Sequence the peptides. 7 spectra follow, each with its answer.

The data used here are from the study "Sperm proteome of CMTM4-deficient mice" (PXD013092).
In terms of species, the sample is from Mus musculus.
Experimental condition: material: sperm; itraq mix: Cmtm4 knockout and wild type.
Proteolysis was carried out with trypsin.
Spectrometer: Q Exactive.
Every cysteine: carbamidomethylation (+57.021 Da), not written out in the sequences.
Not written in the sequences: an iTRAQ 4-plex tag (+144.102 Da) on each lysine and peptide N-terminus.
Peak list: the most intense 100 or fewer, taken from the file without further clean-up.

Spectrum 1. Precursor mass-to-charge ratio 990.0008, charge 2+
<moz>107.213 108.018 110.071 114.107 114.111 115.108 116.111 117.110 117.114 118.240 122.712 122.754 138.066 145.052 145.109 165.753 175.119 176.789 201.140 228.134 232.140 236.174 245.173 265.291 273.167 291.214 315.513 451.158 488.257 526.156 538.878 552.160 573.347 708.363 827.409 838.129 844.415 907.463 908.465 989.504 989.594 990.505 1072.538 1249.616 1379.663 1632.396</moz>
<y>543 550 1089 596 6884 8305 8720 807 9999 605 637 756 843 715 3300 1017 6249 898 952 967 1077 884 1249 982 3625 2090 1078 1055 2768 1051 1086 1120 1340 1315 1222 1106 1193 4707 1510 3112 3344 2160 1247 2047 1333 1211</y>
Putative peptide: QTNLENLDQAFSVAER
Chance of being right: 90%
Alternative assignments: none close
Modifications: only the fixed ones | Calculated monoisotopic mass: 1977.9878 Da | Protein: Plectin (Plec, Q9QXS1) | Species: Mus musculus
Peak labels: 117.11 [reporter ion], 116.11 [reporter ion], 115.11 [reporter ion], 114.11 [reporter ion], 175.12 [y1], 907.46 [y8], 273.17 [b1], 145.11 [cleaved tag], 488.26 [b3], 1249.62 [y11], 908.47 [y8 M+1], 708.36 [y6], 245.17 [a1], 1072.54 [b8], 827.41 [b6-NH3], 228.13 [int. NL], 117.11 [reporter ion], 114.11 [reporter ion]

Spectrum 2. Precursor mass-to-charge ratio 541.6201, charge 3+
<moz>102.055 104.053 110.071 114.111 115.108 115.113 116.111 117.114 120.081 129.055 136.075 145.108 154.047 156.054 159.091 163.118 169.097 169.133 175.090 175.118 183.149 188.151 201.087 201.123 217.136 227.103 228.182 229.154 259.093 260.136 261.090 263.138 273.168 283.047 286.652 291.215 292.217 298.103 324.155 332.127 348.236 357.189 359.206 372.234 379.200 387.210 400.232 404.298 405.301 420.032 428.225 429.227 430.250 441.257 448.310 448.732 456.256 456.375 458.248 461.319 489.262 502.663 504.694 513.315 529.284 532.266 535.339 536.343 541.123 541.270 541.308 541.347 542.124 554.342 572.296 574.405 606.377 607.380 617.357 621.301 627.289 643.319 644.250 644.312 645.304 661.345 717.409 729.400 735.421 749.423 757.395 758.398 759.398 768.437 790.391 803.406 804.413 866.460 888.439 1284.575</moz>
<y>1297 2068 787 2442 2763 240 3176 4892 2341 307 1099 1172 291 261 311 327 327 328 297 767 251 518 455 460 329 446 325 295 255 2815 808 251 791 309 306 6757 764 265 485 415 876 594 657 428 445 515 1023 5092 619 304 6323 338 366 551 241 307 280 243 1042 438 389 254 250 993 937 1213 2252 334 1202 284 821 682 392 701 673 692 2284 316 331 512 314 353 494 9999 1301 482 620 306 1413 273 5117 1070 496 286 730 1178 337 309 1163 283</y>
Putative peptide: QNAADIMEAMLK
Chance of being right: 99%
Alternative assignments: none close
Modifications: only the fixed ones | Calculated monoisotopic mass: 1621.8411 Da
Peak labels: 644.31 [b5], 291.22 [y1], 757.40 [b6], 404.30 [y2], 117.11 [reporter ion], 116.11 [reporter ion], 115.11 [reporter ion], 114.11 [reporter ion], 606.38 [y4], 535.34 [y3], 104.05 [Imm-M], 735.42 [y5], 102.06 [Imm-E], 145.11 [cleaved tag], 888.44 [b7], 758.40 [b6 M+1], 458.25 [b3], 529.28 [b4], 261.09 [int. ME], 273.17 [b1], 292.22 [y1 M+1], 359.21 [y5-H2O(2+)], 717.41 [y5-H2O], 405.30 [y2 M+1], 387.21 [b2], 759.40 [b6 M+2], 201.09 [int. EA], 332.13 [int. MEA], 430.25 [a3], 536.34 [y3 M+1], 607.38 [y4 M+1], 627.29 [b5-NH3], 866.46 [y6], 729.40 [a6], 115.11 [reporter ion]

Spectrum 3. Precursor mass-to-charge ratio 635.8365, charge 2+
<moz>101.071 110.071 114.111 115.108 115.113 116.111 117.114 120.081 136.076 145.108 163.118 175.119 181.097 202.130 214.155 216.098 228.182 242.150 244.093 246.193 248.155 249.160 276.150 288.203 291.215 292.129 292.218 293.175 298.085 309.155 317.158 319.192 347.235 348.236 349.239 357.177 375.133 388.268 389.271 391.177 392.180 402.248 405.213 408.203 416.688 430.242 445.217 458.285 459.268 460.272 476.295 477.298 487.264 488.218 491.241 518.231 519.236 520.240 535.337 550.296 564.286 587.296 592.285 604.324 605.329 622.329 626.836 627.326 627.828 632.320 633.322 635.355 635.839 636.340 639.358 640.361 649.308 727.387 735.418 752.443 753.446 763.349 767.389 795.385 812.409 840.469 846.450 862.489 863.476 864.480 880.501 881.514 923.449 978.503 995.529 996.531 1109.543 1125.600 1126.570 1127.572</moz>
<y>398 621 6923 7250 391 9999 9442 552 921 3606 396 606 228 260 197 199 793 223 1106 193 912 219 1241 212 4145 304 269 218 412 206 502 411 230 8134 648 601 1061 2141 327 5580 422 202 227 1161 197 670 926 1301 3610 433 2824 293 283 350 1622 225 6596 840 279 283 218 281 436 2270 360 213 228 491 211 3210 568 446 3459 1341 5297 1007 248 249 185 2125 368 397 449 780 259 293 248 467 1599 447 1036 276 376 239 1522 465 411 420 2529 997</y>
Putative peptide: MDQLYQGK
Chance of being right: 99%
Alternative assignments: none close
Modifications: only the fixed ones | Calculated monoisotopic mass: 1269.6631 Da | Protein: Izumo sperm-egg fusion protein 4 (Izumo4, D3Z690) | Species: Mus musculus
Peak labels: 116.11 [reporter ion], 117.11 [reporter ion], 348.24 [y2], 115.11 [reporter ion], 114.11 [reporter ion], 519.24 [b3], 391.18 [b2], 639.36 [y4], 291.22 [y1], 459.27 [y3-NH3], 145.11 [cleaved tag], 635.84 [prec(2+)], 632.32 [b4], 476.30 [y3], 604.32 [a4], 752.44 [y5], 491.24 [a3], 863.48 [y6-NH3], 995.53 [y7], 636.34 [prec(2+) M+1], 458.29 [y3-H2O], 276.15 [b1], 244.09 [int. DQ], 880.50 [y6], 640.36 [y4 M+1], 136.08 [Imm-Y], 248.16 [a1], 520.24 [int. DQLY], 795.39 [b5], 349.24 [y2 M+1], 357.18 [int. DQL], 633.32 [b4 M+1], 627.33 [prec-NH3(2+)], 996.53 [y7 M+1], 767.39 [a5], 864.48 [y6-NH3 M+1], 460.27 [y3-NH3 M+1], 392.18 [b2 M+1], 101.07 [Imm-Q], 115.11 [reporter ion], 923.45 [b6], 753.45 [y5 M+1], 605.33 [a4 M+1], 292.13 [int. YQ], 477.30 [y3 M+1], 292.22 [y1 M+1], 978.50 [y7-NH3], 626.84 [prec-H2O(2+)], 405.21 [int. QLY], 242.15 [int. QL], 249.16 [a1 M+1], 622.33 [y4-NH3], 627.83 [prec-NH3(2+) M+1], 216.10 [int. DQ-CO], 214.16 [int. QL-CO], 735.42 [y5-NH3]

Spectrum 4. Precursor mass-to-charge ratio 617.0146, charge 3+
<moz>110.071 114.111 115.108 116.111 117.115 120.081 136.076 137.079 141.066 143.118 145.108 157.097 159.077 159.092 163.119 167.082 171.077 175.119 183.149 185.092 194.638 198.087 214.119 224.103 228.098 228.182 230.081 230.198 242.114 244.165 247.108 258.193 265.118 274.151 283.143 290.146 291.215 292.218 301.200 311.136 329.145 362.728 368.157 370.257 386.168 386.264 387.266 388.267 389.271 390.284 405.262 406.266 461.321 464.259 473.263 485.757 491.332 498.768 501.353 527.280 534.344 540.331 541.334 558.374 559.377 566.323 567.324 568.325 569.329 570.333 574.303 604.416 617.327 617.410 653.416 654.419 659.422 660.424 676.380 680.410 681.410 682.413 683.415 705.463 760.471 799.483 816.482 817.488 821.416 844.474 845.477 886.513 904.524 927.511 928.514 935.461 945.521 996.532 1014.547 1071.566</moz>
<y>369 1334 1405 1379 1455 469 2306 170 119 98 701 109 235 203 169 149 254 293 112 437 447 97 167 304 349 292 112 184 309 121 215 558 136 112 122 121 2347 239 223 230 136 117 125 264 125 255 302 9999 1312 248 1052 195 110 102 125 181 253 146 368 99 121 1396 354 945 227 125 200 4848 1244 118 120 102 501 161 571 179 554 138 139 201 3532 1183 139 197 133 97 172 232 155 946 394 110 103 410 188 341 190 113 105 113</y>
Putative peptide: LFYIYTSGTTGLPK
Chance of being right: 99%
Alternative assignments: none close
Modifications: only the fixed ones | Calculated monoisotopic mass: 1848.0277 Da
Peak labels: 388.27 [y2], 568.33 [b3], 681.41 [b4], 291.22 [y1], 136.08 [Imm-Y], 117.12 [reporter ion], 115.11 [reporter ion], 540.33 [a3], 116.11 [reporter ion], 114.11 [reporter ion], 389.27 [y2 M+1], 569.33 [b3 M+1], 682.41 [b4 M+1], 405.26 [b2], 844.47 [b5], 558.37 [y4], 145.11 [cleaved tag], 653.42 [a4], 258.19 [b1], 659.42 [y5], 120.08 [Imm-F], 194.64 [y2(2+)], 927.51 [b6-H2O], 845.48 [b5 M+1], 501.35 [y3], 541.33 [a3 M+1], 370.26 [y2-H2O], 292.22 [y1 M+1], 159.08 [int. GT], 817.49 [y7], 559.38 [y4 M+1], 247.11 [int. YT-H2O], 406.27 [b2 M+1], 945.52 [b6], 928.51 [b6-H2O M+1], 230.20 [a1], 654.42 [a4 M+1], 816.48 [a5], 137.08 [Imm-Y M+1], 683.42 [b4 M+2], 660.42 [y5 M+1], 265.12 [int. YT], 760.47 [y6], 141.07 [int. GT-H2O], 570.33 [b3 M+2], 1071.57 [b8-H2O], 886.51 [y8-H2O], 1014.55 [b7-H2O], 904.52 [y8], 799.48 [y7-H2O]

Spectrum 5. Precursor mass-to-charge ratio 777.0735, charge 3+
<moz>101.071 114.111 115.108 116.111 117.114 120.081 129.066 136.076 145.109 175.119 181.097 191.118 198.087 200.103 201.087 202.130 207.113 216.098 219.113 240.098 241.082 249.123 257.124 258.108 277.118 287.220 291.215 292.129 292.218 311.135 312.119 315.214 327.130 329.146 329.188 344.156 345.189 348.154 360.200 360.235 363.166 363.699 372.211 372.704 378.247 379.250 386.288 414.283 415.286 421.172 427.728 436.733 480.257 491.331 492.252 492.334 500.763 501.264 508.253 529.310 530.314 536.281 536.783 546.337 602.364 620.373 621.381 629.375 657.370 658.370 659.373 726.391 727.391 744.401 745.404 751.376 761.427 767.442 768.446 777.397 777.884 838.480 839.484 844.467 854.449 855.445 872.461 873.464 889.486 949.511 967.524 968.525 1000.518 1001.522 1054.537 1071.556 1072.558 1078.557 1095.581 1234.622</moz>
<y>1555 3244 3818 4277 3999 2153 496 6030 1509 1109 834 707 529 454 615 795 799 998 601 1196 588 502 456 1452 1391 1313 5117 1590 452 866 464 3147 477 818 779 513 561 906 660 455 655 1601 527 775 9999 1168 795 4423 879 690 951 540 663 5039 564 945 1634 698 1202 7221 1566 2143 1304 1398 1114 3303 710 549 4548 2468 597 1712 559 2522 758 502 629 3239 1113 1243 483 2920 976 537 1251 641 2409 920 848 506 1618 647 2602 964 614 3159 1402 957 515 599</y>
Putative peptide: GIVDQSQQAYQEAFEISK
Chance of being right: 90%
Alternative assignments: none close
Modifications: only the fixed ones | Calculated monoisotopic mass: 2328.1841 Da | Protein: 14-3-3 protein zeta/delta (Ywhaz, P63101) | Species: Mus musculus
Peak labels: 378.25 [y2], 529.31 [b4], 136.08 [Imm-Y], 291.22 [y1], 491.33 [y3], 657.37 [b5], 414.28 [b3], 116.11 [reporter ion], 117.11 [reporter ion], 115.11 [reporter ion], 620.37 [y4], 114.11 [reporter ion], 767.44 [y5], 1071.56 [b9], 315.21 [b2], 838.48 [y6], 1000.52 [b8], 744.40 [b6], 658.37 [b5 M+1], 872.46 [b7], 120.08 [Imm-F], 726.39 [b6-H2O], 967.52 [y7], 292.13 [int. YQ], 530.31 [b4 M+1], 101.07 [Imm-Q], 145.11 [cleaved tag], 258.11 [int. QE], 1072.56 [b9 M+1], 277.12 [int. FE], 287.22 [a2], 854.45 [b7-H2O], 240.10 [int. QE-H2O], 379.25 [y2 M+1], 602.36 [y4-H2O], 768.45 [y5 M+1], 216.10 [int. QS], 839.48 [y6 M+1], 1001.52 [b8 M+1], 1078.56 [y8-NH3], 492.33 [y3 M+1], 873.46 [b7 M+1], 348.15 [int. EAF], 415.29 [b3 M+1], 311.14 [int. QEA-H2O], 329.15 [int. QEA], 202.13 [b1], 386.29 [a3], 745.40 [b6 M+1], 621.38 [y4 M+1], 191.12 [int. AF-CO], 421.17 [int. YQE], 363.17 [int. QAY], 968.53 [y7 M+1], 855.45 [b7-H2O M+1], 201.09 [int. EA], 1054.54 [b9-NH3], 219.11 [int. AF], 1234.62 [b10], 659.37 [b5 M+2], 727.39 [b6-H2O M+1], 629.38 [a5], 844.47 [a7], 198.09 [int. QS-H2O], 1095.58 [y8], 344.16 [int. QSQ], 949.51 [y7-H2O], 249.12 [int. FE-CO], 257.12 [int. QQ], 360.24 [y2-H2O], 200.10 [int. QA], 292.22 [y1 M+1]

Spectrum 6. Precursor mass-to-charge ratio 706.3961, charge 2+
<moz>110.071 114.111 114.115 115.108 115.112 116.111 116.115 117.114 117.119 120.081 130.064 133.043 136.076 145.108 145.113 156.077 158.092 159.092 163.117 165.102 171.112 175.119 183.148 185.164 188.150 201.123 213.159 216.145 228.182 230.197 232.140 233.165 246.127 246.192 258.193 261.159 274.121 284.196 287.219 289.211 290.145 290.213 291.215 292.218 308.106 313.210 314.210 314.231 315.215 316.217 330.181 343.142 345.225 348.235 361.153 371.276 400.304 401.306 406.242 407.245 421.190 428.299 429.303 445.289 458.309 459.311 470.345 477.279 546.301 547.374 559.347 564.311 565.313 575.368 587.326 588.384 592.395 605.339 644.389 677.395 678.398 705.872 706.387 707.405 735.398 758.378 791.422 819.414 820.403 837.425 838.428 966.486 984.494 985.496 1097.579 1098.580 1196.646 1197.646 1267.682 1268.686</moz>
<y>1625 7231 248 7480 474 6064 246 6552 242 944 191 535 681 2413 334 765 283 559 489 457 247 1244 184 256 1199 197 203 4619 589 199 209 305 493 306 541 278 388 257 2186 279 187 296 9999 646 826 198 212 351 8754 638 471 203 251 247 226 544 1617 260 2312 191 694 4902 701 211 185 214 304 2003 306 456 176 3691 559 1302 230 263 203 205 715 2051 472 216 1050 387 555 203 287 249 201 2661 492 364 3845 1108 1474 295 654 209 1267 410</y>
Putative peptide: AVIFCLSADK
Chance of being right: 99%
Alternative assignments: none close
Modifications: only the fixed ones | Calculated monoisotopic mass: 1410.7785 Da | Protein: Destrin (Dstn, Q9R0P5) | Species: Mus musculus
Peak labels: 291.22 [y1], 315.22 [b2], 115.11 [reporter ion], 114.11 [reporter ion], 117.11 [reporter ion], 116.11 [reporter ion], 428.30 [b3], 216.15 [b1], 984.49 [y7], 564.31 [y4], 837.43 [y6], 145.11 [cleaved tag], 406.24 [y2], 287.22 [a2], 677.40 [y5], 477.28 [y3], 400.30 [a3], 1097.58 [y8], 575.37 [b4], 188.15 [a1], 985.50 [y7 M+1], 120.08 [Imm-F], 308.11 [int. FC], 429.30 [b3 M+1], 421.19 [int. IFC], 1196.65 [y9], 292.22 [y1 M+1], 316.22 [b2 M+1], 565.31 [y4 M+1], 735.40 [b5], 133.04 [Imm-C(cam)], 246.13 [int. CL-CO], 838.43 [y6 M+1], 115.11 [reporter ion], 678.40 [y5 M+1], 547.37 [a4], 274.12 [int. CL], 707.41 [a5], 966.49 [y7-H2O], 546.30 [y4-H2O], 233.17 [int. IF-CO], 1098.58 [y8 M+1], 261.16 [int. IF], 401.31 [a3 M+1], 185.16 [int. VI-CO], 819.41 [y6-H2O], 114.12 [reporter ion], 116.12 [reporter ion], 117.12 [reporter ion], 361.15 [int. CLS], 1197.65 [y9 M+1], 343.14 [int. CLS-H2O], 213.16 [int. VI], 820.40 [y6-NH3], 201.12 [int. LS], 407.25 [y2 M+1]

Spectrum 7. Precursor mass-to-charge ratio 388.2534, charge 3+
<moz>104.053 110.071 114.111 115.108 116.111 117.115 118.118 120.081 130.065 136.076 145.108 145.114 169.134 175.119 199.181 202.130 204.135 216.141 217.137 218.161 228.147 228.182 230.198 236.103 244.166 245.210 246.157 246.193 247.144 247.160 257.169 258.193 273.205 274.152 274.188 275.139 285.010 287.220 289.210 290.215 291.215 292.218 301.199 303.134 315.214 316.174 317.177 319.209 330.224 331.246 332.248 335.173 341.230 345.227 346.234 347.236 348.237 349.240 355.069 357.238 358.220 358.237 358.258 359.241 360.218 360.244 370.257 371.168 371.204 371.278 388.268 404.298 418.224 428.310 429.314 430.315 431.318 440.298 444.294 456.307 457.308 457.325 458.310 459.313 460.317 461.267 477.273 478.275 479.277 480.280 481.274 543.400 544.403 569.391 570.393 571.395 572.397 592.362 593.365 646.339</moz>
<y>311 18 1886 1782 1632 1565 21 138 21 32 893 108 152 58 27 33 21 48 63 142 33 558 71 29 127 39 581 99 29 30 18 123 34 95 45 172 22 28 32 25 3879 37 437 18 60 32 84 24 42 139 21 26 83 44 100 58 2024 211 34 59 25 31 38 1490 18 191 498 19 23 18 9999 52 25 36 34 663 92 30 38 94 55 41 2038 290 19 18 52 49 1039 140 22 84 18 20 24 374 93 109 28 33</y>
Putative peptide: TLVLLMGK
Chance of being right: 99%
Alternative assignments: none close
Modifications: only the fixed ones | Calculated monoisotopic mass: 1161.7399 Da | Protein: Profilin-1 (Pfn1, P62962) | Species: Mus musculus
Peak labels: 291.22 [y1], 458.31 [b3], 348.24 [y2], 114.11 [reporter ion], 115.11 [reporter ion], 116.11 [reporter ion], 117.12 [reporter ion], 359.24 [b2], 479.28 [y3], 145.11 [cleaved tag], 430.32 [a3], 246.16 [b1], 571.40 [b4], 104.05 [Imm-M], 459.31 [b3 M+1], 349.24 [y2 M+1], 360.24 [b2 M+1], 218.16 [a1], 480.28 [y3 M+1], 331.25 [a2], 592.36 [y4], 572.40 [b4 M+1], 431.32 [a3 M+1], 543.40 [a4], 341.23 [b2-H2O], 274.19 [y1-NH3], 330.22 [y2-H2O], 292.22 [y1 M+1], 273.21 [y1-H2O], 440.30 [b3-H2O], 247.16 [b1 M+1], 593.37 [y4 M+1], 118.12 [reporter ion M+1], 332.25 [a2 M+1], 460.32 [b3 M+2], 544.40 [a4 M+1], 461.27 [y3-H2O]